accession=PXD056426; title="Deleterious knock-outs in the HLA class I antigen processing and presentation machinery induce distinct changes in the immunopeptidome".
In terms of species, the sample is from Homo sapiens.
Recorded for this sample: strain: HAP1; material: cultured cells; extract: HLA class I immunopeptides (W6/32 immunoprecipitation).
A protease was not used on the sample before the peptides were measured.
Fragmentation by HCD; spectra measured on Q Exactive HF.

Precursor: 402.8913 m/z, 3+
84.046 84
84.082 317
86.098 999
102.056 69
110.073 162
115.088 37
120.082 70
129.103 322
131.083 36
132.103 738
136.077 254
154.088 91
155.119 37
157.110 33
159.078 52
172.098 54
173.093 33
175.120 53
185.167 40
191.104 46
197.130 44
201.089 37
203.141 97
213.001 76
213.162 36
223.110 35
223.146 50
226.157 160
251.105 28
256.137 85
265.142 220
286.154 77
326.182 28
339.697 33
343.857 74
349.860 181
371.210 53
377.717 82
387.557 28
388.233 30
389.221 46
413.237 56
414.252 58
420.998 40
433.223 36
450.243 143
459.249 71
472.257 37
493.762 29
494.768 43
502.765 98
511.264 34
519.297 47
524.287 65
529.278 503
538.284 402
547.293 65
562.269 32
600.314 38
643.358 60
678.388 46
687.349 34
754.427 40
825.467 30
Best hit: REKDPKYSAL
Certainty: 99%
Modified residues: none
Chemical formula: C53H87N15O17
Source protein: Transmembrane protein 205 (TMEM205, Q6UW68)
Peak labels:
* 132.10 = y1
* 203.14 = y2
* 678.39 = y6
* 339.70 = y6++
* 286.15 = b2
* 414.25 = b3
* 529.28 = b4
* 265.14 = b4++
* 754.43 = b6
* 377.72 = b6++
* 459.25 = b7++
* 502.77 = b8++
* 538.28 = b9++
* 511.26 = b4-H2O
* 256.14 = b4-H2O++
* 450.24 = b7-H2O++
* 493.76 = b8-H2O++
* 131.08 = internal SA-CO
* 159.08 = internal SA
* 223.11 = internal YS-CO
* 226.16 = internal PK
* 251.11 = internal YS
* 389.22 = internal PKY
* 547.29 = internal PKYSA
* 84.05 = Imm-E-H2O
* 84.08 = Imm-K-NH3
* 86.10 = Imm-L/I
* 102.06 = Imm-E
* 136.08 = Imm-Y